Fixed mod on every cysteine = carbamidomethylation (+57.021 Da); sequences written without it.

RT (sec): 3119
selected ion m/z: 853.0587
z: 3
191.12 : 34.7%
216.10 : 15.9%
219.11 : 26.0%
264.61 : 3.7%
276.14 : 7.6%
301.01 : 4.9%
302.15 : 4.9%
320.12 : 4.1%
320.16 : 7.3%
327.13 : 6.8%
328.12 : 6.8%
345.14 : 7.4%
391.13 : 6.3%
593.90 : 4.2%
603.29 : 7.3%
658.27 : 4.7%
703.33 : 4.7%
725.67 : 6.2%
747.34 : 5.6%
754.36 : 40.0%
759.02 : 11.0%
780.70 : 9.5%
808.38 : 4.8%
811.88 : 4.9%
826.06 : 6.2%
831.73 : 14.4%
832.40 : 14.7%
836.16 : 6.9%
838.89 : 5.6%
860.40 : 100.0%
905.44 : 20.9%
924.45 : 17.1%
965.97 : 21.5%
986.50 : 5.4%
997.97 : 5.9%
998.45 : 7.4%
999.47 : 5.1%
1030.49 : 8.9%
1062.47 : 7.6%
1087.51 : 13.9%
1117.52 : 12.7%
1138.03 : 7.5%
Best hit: AFTNEM[Oxidation]KPDAYRPDTTAAAWER
Confidence: strong, 90%
Formula: C111H165N31O37S | Calculated monoisotopic mass: 2556.1703 Da | Explained intensity: 69% | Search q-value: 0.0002 | Observed mass: 2556.154 Da | Stretches of unproven order: A1-F2, N4-E5, A10-R12, P13-D14, T15-R22
Fragment ions: a2+ = 191.12; int(TN) = 216.10; b2+ = 219.11; int(M[Oxidation]K) = 276.14; b3-H2O+ = 302.15; b3+ = 320.16; int(TNE-H2O) = 327.13; int(TNE) = 345.14; int(NEM[Oxidation]) = 391.13; int(PDAYR) = 603.29; y13++ = 754.36; y14++ = 811.88; precursor-CH4SO+++ = 831.73; y15++ = 860.40; y8+ = 905.44; y16++ = 924.45; y17-CH4SO++ = 965.97; y17++ = 997.97; y10+ = 1117.52

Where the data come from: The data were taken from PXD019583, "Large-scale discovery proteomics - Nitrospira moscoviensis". In terms of species, the sample is from Nitrospira moscoviensis. Recorded for this sample: run type: fraction series; strain: M-1; genome: NZ_CP011801.1; material: cells; medium: NOB mineral salts medium with nitrite; setting: membrane bioreactor, steady state; extract: soluble protein fraction, high pH reversed-phase fractionated; fraction: high pH fraction 5. Proteins were proteolysed with trypsin. Acquired on Q Exactive.